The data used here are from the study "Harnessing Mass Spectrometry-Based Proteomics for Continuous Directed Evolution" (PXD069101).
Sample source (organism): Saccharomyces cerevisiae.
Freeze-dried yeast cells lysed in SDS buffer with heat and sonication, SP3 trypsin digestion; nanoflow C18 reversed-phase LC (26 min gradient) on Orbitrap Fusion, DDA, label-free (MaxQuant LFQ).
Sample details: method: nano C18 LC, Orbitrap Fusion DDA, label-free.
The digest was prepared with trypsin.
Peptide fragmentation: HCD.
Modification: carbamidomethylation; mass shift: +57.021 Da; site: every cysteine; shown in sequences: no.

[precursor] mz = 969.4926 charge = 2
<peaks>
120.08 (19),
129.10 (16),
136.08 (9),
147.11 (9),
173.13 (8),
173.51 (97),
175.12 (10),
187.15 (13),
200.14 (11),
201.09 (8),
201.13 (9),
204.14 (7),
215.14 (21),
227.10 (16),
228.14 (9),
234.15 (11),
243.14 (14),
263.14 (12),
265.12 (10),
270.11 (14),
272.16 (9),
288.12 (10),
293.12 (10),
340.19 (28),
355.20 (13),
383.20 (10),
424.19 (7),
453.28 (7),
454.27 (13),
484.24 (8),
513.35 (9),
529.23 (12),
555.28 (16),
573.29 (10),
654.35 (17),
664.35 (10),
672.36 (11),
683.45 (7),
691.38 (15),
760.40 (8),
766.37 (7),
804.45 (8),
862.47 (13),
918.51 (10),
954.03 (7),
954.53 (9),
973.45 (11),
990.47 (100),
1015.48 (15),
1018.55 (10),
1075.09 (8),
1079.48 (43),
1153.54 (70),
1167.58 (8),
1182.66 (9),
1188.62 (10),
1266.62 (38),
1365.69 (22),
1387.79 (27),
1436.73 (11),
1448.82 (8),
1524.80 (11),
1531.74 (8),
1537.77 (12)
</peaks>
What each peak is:
ion	m/z
imm F	120.08
y1-H2O+	129.10
imm Y	136.08
y1+	147.11
int SI-CO	173.13
int IT-CO	187.15
b2+	201.09
int SI	201.13
y2+	204.14
int IT	215.14
b3-H2O+	270.11
int TAV	272.16
b3+	288.12
b4-H2O+	383.20
b5-H2O+	484.24
b6-H2O+	555.28
b6+	573.29
b7-H2O+	654.35
y6+	664.35
b7+	672.36
y9-NH3+	973.45
y9+	990.47
y10+	1153.54
y11+	1266.62
y12+	1365.69
y13+	1436.73
y14+	1537.77
Peptide call: AESITAVLYPNDNFAQGK (firm, 99%)
Theoretical neutral mass: 1936.9531 Da
Precursor error: +9.1 ppm
Bonds covered: 11 of 17
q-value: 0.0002
Source protein: Glycogen phosphorylase (GPH1, P06738)
Protein positions: 331-348
Protein's organism: Saccharomyces cerevisiae
Neutral mass: 1936.971 Da